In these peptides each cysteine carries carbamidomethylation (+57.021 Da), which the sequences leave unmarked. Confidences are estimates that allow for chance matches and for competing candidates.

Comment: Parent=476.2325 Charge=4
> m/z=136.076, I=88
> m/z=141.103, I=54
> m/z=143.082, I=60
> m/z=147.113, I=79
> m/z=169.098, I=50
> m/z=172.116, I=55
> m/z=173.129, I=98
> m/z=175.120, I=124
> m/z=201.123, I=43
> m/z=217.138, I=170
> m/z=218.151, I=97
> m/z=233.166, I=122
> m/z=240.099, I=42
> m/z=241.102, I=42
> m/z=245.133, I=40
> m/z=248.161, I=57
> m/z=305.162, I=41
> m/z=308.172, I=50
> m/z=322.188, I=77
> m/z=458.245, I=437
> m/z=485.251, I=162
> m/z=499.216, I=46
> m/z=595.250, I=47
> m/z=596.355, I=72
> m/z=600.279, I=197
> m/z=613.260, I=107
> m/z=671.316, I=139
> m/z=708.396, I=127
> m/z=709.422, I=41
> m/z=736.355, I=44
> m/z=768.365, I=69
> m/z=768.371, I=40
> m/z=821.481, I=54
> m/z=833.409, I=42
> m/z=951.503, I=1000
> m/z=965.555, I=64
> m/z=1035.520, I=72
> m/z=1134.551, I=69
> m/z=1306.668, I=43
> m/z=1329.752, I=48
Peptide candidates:
- IGHFSHTPWAPADYFR (confidence 90%)
Mods: none | Molecular formula: C91H120N24O22 | Precursor mass error: -0.0 ppm | Matched intensity: 24% | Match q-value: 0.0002 | Protein: Trehalose-phosphate synthase (otsA, A0ABY3Z2D3) | Residues: 176-191 | Precursor neutral mass: 1900.901 Da
Fragment annotation: 175.120: y1 | 322.188: y2 | 485.251: y3 | 600.279: y4 | 671.316: y5 | 768.365: y6 | 308.172: b3 | 1134.551: b10 | 305.162: y2-NH3 | 136.076: Imm-Y

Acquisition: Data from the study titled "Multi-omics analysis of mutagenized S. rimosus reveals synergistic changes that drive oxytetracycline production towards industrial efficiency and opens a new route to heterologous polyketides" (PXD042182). The sample was taken from Streptomyces rimosus subsp. rimosus. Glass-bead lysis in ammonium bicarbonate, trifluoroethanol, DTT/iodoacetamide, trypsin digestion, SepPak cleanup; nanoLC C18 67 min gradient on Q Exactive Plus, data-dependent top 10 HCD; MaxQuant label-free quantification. Recorded for this sample: material: cells. Digested with trypsin. Note that fragments of known charge are reported as if singly charged.